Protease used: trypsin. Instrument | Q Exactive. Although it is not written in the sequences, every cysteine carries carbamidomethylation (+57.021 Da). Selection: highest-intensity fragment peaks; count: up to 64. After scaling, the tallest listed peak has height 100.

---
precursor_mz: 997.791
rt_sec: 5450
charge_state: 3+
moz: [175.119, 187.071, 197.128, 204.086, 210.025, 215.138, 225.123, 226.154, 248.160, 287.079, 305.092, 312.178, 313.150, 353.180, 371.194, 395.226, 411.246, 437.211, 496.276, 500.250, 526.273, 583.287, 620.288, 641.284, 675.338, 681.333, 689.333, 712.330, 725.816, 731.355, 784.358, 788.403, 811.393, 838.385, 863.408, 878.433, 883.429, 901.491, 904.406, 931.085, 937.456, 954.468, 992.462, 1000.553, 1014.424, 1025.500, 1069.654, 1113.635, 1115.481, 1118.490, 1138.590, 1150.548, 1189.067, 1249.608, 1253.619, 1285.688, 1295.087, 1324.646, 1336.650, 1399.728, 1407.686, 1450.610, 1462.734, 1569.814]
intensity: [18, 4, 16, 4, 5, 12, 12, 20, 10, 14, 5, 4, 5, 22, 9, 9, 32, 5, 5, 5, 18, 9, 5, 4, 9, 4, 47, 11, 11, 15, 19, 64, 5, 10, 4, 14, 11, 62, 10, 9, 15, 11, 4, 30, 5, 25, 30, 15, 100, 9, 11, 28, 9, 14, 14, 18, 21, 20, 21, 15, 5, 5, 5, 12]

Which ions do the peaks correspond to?
788.403,y6+
901.491,y7+
689.333,y5+
411.246,y3+
1000.553,y8+
353.180,b3-H2O+
526.273,y4+
175.119,y1+
1285.688,y11+
1399.728,y12+
1113.635,y9+
287.079,SCG-H2O internal
215.138,a2+
225.123,b2-H2O+
371.194,b3+
305.092,SCG internal
312.178,y2+

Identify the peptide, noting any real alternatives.
  ELQSQCDSCGEQGLNGDLVIVYDVHR (confidence 0.99)

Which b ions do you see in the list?
b3.

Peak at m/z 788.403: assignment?
Peak m/z 788.403 -> y6+: the last 6 residues (VYDVHR), charge 1+.

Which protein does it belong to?
Inter-alpha-trypsin inhibitor heavy chain H3 isoform X1 (LOC106583443, A0A1S3P657), residues 217 to 242.